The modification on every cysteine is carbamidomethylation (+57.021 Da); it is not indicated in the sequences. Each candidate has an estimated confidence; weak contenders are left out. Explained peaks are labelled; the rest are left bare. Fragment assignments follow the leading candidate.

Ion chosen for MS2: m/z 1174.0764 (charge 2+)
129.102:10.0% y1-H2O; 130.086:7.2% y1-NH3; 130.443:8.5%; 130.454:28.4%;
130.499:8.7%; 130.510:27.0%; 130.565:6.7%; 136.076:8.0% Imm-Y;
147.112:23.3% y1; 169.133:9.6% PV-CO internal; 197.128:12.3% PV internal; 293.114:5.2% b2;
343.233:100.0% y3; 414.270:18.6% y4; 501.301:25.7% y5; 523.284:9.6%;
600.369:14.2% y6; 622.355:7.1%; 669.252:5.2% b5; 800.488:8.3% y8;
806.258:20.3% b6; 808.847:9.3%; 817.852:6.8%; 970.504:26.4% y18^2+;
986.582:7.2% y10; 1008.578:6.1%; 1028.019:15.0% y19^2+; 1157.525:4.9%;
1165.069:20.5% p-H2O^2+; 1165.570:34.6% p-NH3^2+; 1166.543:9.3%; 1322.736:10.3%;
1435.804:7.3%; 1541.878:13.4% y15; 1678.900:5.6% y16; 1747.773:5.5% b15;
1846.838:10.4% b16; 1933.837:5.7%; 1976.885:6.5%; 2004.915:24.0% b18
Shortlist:
#1 YEDNFDQLSNLSVSIVSAPVK and a sodium ion in place of a proton (+21.982 Da), position not fixed by the fragments, 0.90

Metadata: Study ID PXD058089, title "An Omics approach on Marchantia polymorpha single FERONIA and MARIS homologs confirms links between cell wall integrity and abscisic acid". Species of origin: Marchantia polymorpha. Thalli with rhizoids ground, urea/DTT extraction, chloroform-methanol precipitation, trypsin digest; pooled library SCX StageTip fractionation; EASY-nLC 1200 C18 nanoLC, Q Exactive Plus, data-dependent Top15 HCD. Conditions of this sample: run type: fraction series; material: thallus with rhizoids; pooled conditions: Tak-1, Tak-2, Mpfer-1, Mpmri-1; extract: strong cation exchange fractionation; fraction: SCX fraction 5. The peptides come from proteins digested with trypsin. Which instrument and fragmentation? Q Exactive Plus and HCD.